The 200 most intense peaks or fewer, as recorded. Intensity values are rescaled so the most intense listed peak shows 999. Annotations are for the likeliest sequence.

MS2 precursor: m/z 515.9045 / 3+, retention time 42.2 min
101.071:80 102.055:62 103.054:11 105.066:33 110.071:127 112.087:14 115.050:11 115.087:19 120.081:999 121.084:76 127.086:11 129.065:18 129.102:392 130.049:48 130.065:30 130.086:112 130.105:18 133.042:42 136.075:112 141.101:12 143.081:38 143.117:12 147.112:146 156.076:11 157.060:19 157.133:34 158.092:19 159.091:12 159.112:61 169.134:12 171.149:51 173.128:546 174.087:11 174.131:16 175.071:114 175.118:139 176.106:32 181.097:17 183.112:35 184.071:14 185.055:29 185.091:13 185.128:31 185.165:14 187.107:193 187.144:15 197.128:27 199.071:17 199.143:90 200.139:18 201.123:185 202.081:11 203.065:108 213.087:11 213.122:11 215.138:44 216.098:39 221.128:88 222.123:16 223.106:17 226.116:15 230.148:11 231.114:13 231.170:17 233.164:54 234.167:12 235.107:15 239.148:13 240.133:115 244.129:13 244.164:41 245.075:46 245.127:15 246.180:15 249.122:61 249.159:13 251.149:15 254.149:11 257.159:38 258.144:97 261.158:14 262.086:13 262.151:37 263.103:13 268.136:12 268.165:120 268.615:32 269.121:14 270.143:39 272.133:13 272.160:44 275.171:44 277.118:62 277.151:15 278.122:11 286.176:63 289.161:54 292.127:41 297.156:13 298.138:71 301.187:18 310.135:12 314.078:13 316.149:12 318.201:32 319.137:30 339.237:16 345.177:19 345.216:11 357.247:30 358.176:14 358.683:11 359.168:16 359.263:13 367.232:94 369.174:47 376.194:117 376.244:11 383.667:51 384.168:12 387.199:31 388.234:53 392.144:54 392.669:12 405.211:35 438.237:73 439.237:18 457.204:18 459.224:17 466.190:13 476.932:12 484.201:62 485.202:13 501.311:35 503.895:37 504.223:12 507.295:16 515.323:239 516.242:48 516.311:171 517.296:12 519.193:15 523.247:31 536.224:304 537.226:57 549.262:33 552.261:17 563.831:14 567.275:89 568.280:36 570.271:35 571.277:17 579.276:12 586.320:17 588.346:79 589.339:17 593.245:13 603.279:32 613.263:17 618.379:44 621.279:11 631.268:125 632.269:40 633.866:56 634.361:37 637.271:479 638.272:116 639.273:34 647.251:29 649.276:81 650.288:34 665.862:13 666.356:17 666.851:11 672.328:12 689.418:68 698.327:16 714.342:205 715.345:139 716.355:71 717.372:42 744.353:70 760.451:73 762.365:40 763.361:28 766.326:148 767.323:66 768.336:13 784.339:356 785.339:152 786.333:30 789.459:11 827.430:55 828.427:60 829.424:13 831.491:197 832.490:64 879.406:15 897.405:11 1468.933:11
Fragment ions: 102.055 a1, 112.087 imm. R-NH3, 120.081 imm. F, 121.084 imm. F M+1, 133.042 imm. C(cam), 158.092 y1-NH3, 175.118 y1, 185.091 b3-H2O++, 230.148 a2, 240.133 b2-H2O, 245.127 y2-NH3, 258.144 b2, 262.151 y2, 268.615 y4++, 310.135 y5-H2O++, 319.137 y5++, 359.168 y3-NH3, 369.174 b3-H2O, 376.194 y3, 383.667 y6-H2O++, 384.168 y6-H2O++ M+1, 392.144 EDF internal, 392.669 y6++, 484.201 b4-H2O, 485.202 b4-H2O M+1, 519.193 y4-NH3, 536.224 y4, 537.226 y4 M+1, 631.268 b5-H2O, 632.269 b5-H2O M+1, 637.271 y5, 638.272 y5 M+1, 639.273 y5 M+2, 649.276 b5, 744.353 b6-H2O, 762.365 b6, 766.326 y6-H2O, 767.323 y6-H2O M+1, 784.339 y6, 785.339 y6 M+1, 879.406 y7-H2O
Suggested sequence: EKEDFIFTC(cam)NSR
Posterior probability: 99%
PTMs: carbamidomethylation on C9; Formula: C66H100N18O23S; Calculated mass: 1544.6929 Da; Intensity explained: 37%; Backbone bonds with an ion: 8 of 11; Order taken from the database: E1-K2, E3-F5

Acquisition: Sample origin: Homo sapiens. The sample: material: ejaculated spermatozoa. Digest: trypsin. The experiment used HCD for fragmentation.